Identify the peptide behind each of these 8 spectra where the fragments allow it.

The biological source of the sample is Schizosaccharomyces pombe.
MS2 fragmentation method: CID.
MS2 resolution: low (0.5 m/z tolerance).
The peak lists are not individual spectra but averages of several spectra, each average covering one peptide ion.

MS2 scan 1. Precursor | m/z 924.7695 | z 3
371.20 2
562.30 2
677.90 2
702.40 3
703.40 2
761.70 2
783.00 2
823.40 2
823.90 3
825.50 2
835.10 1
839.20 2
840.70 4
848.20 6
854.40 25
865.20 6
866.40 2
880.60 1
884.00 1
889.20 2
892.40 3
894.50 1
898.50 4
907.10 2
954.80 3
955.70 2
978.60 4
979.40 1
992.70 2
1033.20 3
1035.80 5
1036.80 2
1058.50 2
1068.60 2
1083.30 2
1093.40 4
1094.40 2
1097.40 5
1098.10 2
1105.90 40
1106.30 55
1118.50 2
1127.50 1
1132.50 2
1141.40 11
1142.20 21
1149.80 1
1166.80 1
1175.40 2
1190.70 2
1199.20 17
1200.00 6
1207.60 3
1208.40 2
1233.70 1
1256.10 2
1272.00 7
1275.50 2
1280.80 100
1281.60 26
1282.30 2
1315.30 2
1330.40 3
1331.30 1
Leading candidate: IVYDAPLQNIHNWDDLYNYYDK [very high]
Modifications: none | Calculated mass: 2771.2867 Da | Intensity explained: 56% | Protein: Uncharacterized protein C24B10.04 (SPCC24B10.04, Q9P7K1) | Taxon: Schizosaccharomyces pombe | Residues whose order the peaks leave open: P6-I10, H11-D14, N18-K22
Fragment matches:
  702.40 y5
  865.20 y6
  978.60 y7
  1093.40 y8
  823.40 y12^2+
  1106.30 y17^2+
  1141.40 y18^2+
  1199.20 y19^2+
  1280.80 y20^2+
  854.40 y20^3+
  1330.40 y21^2+
  562.30 b5
  840.70 b14^2+
  954.80 b16^2+
  703.40 y5 isotope
  979.40 y7 isotope
  1094.40 y8 isotope

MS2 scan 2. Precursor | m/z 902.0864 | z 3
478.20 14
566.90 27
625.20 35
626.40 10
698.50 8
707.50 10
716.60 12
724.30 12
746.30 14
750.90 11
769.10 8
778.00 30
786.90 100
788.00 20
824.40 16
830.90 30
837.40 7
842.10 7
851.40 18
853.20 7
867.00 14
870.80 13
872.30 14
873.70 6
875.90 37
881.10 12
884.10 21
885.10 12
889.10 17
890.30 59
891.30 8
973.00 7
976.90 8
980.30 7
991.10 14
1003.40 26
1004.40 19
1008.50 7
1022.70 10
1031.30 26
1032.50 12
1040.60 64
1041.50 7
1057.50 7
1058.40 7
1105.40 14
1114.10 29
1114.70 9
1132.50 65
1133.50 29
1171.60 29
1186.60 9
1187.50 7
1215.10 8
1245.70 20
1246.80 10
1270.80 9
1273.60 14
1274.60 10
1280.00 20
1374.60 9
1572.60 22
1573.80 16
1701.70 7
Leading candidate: RPDTYIGSIEPTTSEM[Oxidation]WVFDSEK [very high]
Modifications: oxidation on M16 | Calculated mass: 2703.2374 Da | Intensity explained: 65% | Protein: DNA topoisomerase 2 (top2, P08096) | Taxon: Schizosaccharomyces pombe | Residues whose order the peaks leave open: R1-I6, G7-S8, P11-T12, S14-E15, M16-W17
Fragment matches:
  478.20 y4
  625.20 y5
  724.30 y6
  1057.50 y8
  1273.60 y10
  1374.60 y11
  1572.60 y13
  786.90 y13^2+
  1701.70 y14
  851.40 y14^2+
  980.30 y17^2+
  746.30 b6
  890.30 b8
  1003.40 b9
  1132.50 b10
  566.90 b10^2+
  716.60 b13^2+
  824.40 b15^2+
  991.10 b17^2+
  1040.60 b18^2+
  1114.10 b19^2+
  1171.60 b20^2+
  1215.10 b21^2+
  1280.00 b22^2+
  778.00 y13-H2O^2+
  872.30 b8-H2O
  707.50 b13-H2O^2+
  750.90 b14-H2O^2+
  1105.40 b19-NH3^2+ or b19-H2O^2+
  891.30 b8 isotope
  1004.40 b9 isotope
  1133.50 b10 isotope

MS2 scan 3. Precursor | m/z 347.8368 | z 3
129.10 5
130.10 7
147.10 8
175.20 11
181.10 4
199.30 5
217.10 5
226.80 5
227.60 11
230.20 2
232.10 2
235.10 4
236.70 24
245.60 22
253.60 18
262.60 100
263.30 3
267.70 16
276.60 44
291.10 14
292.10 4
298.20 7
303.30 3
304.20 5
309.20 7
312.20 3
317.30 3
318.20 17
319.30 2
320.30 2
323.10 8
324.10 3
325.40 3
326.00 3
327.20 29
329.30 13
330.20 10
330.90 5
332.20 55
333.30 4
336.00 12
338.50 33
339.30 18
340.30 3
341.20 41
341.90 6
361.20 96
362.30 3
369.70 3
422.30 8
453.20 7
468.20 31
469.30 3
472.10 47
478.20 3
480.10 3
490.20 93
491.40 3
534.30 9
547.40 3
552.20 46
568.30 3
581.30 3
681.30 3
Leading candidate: LHDSVEGER [very high]
Modifications: none | Calculated mass: 1040.4887 Da | Intensity explained: 53% | Protein: H/ACA ribonucleoprotein complex subunit cbf5 (cbf5, O14007) | Taxon: Schizosaccharomyces pombe | Residues whose order the peaks leave open: L1-D3
Fragment matches:
  175.20 y1
  304.20 y2
  361.20 y3
  490.20 y4
  245.60 y4^2+
  338.50 y6^2+
  453.20 b4
  227.60 b4^2+
  552.20 b5
  276.60 b5^2+
  681.30 b6
  341.20 b6^2+
  236.70 y4-H2O^2+
  534.30 b5-H2O
  267.70 b5-H2O^2+
  332.20 b6-H2O^2+
  362.30 y3 isotope
  491.40 y4 isotope

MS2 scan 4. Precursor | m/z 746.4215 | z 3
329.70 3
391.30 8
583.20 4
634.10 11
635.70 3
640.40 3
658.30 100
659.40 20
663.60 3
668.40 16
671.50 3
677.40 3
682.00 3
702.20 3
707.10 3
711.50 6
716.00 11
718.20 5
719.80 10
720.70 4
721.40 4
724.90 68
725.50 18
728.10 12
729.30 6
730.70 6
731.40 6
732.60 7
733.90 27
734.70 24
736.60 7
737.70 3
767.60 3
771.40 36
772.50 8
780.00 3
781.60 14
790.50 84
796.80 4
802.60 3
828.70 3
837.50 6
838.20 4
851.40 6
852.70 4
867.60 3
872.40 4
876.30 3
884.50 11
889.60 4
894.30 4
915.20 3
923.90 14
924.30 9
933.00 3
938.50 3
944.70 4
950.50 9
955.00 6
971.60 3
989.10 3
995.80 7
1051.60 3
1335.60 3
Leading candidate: SPLLNNIVVTGGTSLIPGLSER [high]
Modifications: none | Calculated mass: 2236.2427 Da | Intensity explained: 65% | Protein: SWI/SNF and RSC complexes subunit arp42 (arp42, Q09849) | Taxon: Schizosaccharomyces pombe | Residues whose order the peaks leave open: S1-V8, G11-T13, P17-L19, S20-R22
Fragment matches:
  391.30 y3
  658.30 y6
  329.70 y6^2+
  771.40 y7
  884.50 y8
  971.60 y9
  851.40 b8
  950.50 b9
  1051.60 b10
  634.10 b13^2+
  677.40 b14^2+
  733.90 b15^2+
  790.50 b16^2+
  923.90 b19^2+
  640.40 y6-H2O
  668.40 b14-H2O^2+
  724.90 b15-H2O^2+
  781.60 b16-H2O^2+
  659.40 y6 isotope
  772.50 y7 isotope

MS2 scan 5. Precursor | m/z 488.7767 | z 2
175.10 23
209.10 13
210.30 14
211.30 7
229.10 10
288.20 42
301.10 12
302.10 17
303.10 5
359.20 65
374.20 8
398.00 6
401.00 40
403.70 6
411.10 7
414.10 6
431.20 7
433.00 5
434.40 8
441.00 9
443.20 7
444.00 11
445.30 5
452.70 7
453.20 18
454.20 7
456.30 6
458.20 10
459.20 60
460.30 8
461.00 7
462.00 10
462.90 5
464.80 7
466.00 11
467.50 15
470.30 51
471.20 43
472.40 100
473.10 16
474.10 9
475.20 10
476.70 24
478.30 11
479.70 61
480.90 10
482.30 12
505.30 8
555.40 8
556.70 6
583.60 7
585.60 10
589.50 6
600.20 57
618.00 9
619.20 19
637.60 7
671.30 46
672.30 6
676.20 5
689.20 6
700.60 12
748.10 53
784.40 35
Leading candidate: EFDILAIR [moderate]; alternatively LDFELAIR [very low]
The evidence is split between these peptides.
Fragment matches (top candidate):
  175.10 y1
  288.20 y2
  359.20 y3
  472.40 y4
  505.30 b4
  689.20 b6
  374.20 b3-H2O
  671.30 b6-H2O
  784.40 b7-H2O
  479.70 precursor-H2O^2+
  672.30 b6-H2O isotope

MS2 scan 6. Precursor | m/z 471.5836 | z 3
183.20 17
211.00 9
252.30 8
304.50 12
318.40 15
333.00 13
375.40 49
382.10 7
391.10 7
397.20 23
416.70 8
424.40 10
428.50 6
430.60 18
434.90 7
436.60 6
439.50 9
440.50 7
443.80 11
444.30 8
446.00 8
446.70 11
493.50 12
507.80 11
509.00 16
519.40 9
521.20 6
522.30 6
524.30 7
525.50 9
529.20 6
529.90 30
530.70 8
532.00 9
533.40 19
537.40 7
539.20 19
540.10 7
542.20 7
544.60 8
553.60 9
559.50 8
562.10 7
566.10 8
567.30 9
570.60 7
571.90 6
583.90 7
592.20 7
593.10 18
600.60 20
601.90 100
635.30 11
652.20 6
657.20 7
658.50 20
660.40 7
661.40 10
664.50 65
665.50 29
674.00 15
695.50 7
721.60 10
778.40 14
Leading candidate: NPYFINAWLFK [high]
Modifications: none | Calculated mass: 1411.7289 Da | Intensity explained: 24% | Protein: Uncharacterized lyase C29B12.13 (SPAC29B12.13, O14034) | Taxon: Schizosaccharomyces pombe | Residues whose order the peaks leave open: N1-F4, A7-K11
Fragment matches:
  664.50 y5
  333.00 y5^2+
  778.40 y6
  446.70 y7^2+
  522.30 b4
  635.30 b5
  318.40 b5^2+
  375.40 b6^2+
  665.50 y5 isotope

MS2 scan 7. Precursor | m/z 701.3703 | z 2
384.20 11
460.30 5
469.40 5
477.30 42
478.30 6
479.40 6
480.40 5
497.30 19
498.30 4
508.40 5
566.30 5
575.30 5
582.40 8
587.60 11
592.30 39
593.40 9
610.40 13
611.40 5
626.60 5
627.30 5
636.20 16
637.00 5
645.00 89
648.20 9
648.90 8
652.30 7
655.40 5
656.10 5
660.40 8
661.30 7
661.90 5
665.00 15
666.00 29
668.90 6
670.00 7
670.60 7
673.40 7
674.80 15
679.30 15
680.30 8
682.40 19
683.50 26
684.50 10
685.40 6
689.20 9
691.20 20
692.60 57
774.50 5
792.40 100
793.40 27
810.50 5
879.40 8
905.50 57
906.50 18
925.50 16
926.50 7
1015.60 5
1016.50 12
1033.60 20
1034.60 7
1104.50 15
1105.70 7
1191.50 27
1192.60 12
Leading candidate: IPSAQLSIDNTSR [very high]
Modifications: none | Calculated mass: 1400.7260 Da | Intensity explained: 65% | Protein: U3 small nucleolar RNA-associated protein 17 (utp17, O13878) | Taxon: Schizosaccharomyces pombe | Residues whose order the peaks leave open: S7-I8, N10-R13
Fragment matches:
  477.30 y4
  592.30 y5
  792.40 y7
  905.50 y8
  1033.60 y9
  1104.50 y10
  1191.50 y11
  645.00 y12^2+
  497.30 b5
  610.40 b6
  810.50 b8
  925.50 b9
  460.30 y4-NH3
  575.30 y5-NH3
  774.50 y7-H2O
  1015.60 y9-H2O
  1016.50 y9-NH3
  469.40 a5
  582.40 a6
  692.60 precursor-H2O^2+
  478.30 y4 isotope
  498.30 b5 isotope
  611.40 b6 isotope
  793.40 y7 isotope
  906.50 y8 isotope
  926.50 b9 isotope
  1034.60 y9 isotope
  1105.70 y10 isotope
  1192.60 y11 isotope

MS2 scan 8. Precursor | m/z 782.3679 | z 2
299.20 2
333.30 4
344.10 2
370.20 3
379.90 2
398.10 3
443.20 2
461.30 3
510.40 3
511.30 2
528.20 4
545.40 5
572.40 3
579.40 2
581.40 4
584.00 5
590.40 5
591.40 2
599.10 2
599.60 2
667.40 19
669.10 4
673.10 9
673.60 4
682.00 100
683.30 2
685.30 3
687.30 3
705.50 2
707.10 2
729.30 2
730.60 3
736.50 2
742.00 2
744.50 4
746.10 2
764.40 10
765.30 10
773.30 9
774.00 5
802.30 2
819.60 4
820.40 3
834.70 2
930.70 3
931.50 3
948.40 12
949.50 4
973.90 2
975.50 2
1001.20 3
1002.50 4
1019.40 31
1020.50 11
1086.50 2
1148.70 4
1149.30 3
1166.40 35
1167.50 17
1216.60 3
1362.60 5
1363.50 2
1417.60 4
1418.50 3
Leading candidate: SNPVFAENDEKGEK [very high]
Modifications: none | Calculated mass: 1562.7213 Da | Intensity explained: 72% | Residues whose order the peaks leave open: S1-N2, G12-E13
Fragment matches:
  333.30 y3
  461.30 y4
  590.40 y5
  705.50 y6
  819.60 y7
  948.40 y8
  1019.40 y9
  510.40 y9^2+
  1166.40 y10
  584.00 y10^2+
  1362.60 y12
  682.00 y12^2+
  299.20 b3
  398.10 b4
  545.40 b5
  1417.60 b13
  443.20 y4-H2O
  572.40 y5-H2O
  687.30 y6-H2O
  802.30 y7-NH3
  1002.50 y9-NH3
  673.10 y12-H2O^2+
  528.20 b5-NH3
  1086.50 b10-NH3
  370.20 a4
  773.30 precursor-H2O^2+
  591.40 y5 isotope
  949.50 y8 isotope
  1020.50 y9 isotope
  1167.50 y10 isotope
  1363.50 y12 isotope
  1418.50 b13 isotope